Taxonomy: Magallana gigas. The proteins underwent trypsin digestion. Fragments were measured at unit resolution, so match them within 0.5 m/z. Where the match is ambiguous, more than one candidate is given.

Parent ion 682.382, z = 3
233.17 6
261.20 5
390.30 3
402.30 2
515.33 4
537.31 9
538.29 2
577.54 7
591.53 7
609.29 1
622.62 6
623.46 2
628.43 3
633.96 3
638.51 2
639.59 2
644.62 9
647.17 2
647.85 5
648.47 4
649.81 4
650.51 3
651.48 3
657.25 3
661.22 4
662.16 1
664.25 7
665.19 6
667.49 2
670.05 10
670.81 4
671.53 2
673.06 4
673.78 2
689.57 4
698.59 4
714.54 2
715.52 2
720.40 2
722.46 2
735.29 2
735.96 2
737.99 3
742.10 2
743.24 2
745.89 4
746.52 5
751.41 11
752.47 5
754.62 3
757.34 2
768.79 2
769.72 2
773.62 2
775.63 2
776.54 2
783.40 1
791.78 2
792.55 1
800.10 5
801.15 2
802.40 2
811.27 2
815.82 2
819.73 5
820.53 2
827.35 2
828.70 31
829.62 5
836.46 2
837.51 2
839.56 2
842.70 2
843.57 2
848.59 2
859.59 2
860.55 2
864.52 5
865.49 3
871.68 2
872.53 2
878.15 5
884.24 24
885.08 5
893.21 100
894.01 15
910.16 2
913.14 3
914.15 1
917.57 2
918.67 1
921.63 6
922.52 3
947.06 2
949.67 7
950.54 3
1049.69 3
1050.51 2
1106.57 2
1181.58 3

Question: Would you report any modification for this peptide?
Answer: No modifications to list.

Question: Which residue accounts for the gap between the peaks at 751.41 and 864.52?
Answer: Spacing 113.11 -> leucine or isoleucine (L/I), residue mass 113.08.

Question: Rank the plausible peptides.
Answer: FLEGELIHELLTIFVSGK, 99%

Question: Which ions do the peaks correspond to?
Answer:
233.17 → a2
261.20 → b2
537.31 → y5
538.29 → y5 iso1
647.85 → b11(2+)
650.51 → y6
670.05 → y12-H2O(2+)
751.41 → y7
752.47 → y7 iso1
800.10 → y14(2+)
828.70 → y15(2+) or b14(2+)
864.52 → y8
865.49 → y8 iso1
878.15 → b15(2+)
884.24 → y16-H2O(2+)
893.21 → y16(2+)
949.67 → y17(2+)
1181.58 → b10

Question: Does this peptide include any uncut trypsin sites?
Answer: No, none.

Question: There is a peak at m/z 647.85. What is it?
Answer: m/z 647.85 is due to b11(2+), that is, the first 11 residues (FLEGELIHELL), charge 2+.